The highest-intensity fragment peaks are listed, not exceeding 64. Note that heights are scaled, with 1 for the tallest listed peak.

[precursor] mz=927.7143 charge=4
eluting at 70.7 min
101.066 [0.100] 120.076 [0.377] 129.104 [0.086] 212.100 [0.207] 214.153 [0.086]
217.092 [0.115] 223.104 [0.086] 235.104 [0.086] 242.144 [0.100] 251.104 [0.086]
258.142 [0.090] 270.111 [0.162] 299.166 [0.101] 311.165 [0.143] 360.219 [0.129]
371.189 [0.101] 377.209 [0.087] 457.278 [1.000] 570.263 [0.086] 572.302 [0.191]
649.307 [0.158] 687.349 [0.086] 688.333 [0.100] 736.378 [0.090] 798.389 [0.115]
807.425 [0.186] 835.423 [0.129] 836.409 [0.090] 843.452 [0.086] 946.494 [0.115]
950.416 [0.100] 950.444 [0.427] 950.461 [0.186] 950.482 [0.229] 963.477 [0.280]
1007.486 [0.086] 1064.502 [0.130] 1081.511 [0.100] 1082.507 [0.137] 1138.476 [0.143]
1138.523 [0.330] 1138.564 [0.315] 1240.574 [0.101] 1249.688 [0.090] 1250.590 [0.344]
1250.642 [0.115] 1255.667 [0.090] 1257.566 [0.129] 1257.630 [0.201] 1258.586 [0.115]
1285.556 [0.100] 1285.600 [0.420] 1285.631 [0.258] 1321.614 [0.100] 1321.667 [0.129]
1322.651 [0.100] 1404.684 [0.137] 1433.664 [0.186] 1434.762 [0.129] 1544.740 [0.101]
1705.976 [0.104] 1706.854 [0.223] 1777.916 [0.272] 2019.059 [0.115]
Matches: {"SYQNRSVDMGFFSGIQLAGETFQSTLRDDPNVK": "high"}
PTMs: none | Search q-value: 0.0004 | Residues whose order the peaks leave open: S1-Y2, Q3-R5, S6-V7, S13-I15, Q16-L17, G19-L26, N31-K33
Fragment ions: {"y3": 360.219, "y4": 457.278, "y5": 572.302, "y6": 687.349, "y7": 843.452, "y15": 1706.854, "y16": 1777.916, "y18": 2019.059, "y21 2+": 1138.564, "y23 2+": 1285.631, "b2": 251.104, "b5": 649.307, "b7": 835.423, "b8": 950.444, "b9": 1081.511, "b10": 1138.476, "b11": 1285.556, "y1-H2O": 129.104, "y11-NH3": 1255.667, "b15-H2O 2+": 836.409, "a2": 223.104, "a7": 807.425, "a11": 1257.566, "internal SGI": 258.142, "internal LAGE": 371.189, "a11 M+1": 1258.586}

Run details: The sample: organism: Helicobacter pylori. Proteins were cut into peptides with trypsin.